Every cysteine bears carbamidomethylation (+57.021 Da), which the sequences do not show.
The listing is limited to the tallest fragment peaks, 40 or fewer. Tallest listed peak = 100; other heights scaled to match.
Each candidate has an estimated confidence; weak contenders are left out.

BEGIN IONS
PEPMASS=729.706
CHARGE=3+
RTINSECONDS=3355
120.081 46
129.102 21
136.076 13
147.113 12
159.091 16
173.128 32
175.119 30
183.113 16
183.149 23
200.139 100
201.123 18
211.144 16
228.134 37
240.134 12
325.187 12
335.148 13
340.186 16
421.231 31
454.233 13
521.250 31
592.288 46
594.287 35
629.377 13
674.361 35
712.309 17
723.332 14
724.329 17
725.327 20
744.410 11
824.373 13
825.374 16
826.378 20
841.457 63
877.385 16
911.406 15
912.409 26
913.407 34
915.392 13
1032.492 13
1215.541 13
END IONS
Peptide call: SLTMSGHVGFESLPDQLVNR
ID confidence: probable, 90%
Molecular formula: C94H151N27O31S | Explained intensity: 30% | Backbone bonds with an ion: 5 of 19 | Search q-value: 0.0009 | Protein match: Septin-10 (SEPTIN10, Q9P0V9) | Observed mass: 2186.096 Da
Explained peaks:
120.081  imm(F)
173.128  a2+
175.119  y1+
183.113  b2-H2O+
201.123  b2+
421.231  y7++
454.233  int LPDQ
629.377  y5+
744.410  y6+
841.457  y7+
1215.541  b12-H2O+

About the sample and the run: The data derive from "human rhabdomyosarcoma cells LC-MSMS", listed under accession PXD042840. Species sampled: Homo sapiens. Sample conditions: run type: blank. Protease: trypsin. Fragmentation by HCD; spectra measured on Q Exactive HF.